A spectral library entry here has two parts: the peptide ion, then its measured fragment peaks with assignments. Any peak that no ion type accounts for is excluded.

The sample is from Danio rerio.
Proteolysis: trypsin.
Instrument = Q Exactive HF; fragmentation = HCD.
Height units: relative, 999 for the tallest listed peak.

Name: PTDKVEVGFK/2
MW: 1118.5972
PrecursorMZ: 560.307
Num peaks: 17
120.081 515 F immonium
129.103 836 y1-H2O
130.087 343 y1-NH3
147.113 758 y1
171.113 685 a2
199.108 393 b2
294.181 221 y2
314.136 287 b3
351.204 344 y3
442.233 214 b4
511.781 579 y9 2+
551.305 304 precursor-H2O 2+
579.317 425 y5
678.383 657 y6
806.479 440 y7
921.507 995 y8
1022.555 999 y9
Confidence in the match: very high, 99%

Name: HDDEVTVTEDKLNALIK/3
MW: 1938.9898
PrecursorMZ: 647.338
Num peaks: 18
110.072 999 H immonium
129.103 868 y1-H2O
130.087 338 y1-NH3
147.113 787 y1
253.094 414 b2
260.198 245 y2
497.163 266 b4
572.832 218 y10 2+
596.233 638 b5
641.340 203 precursor-H2O 3+
671.446 266 y6
679.267 585 b6-H2O
697.281 377 b6
778.338 321 b7-H2O
796.347 337 b7
914.568 317 y8
1043.605 291 y9
1144.666 476 y10
Confidence in the match: very high, 99%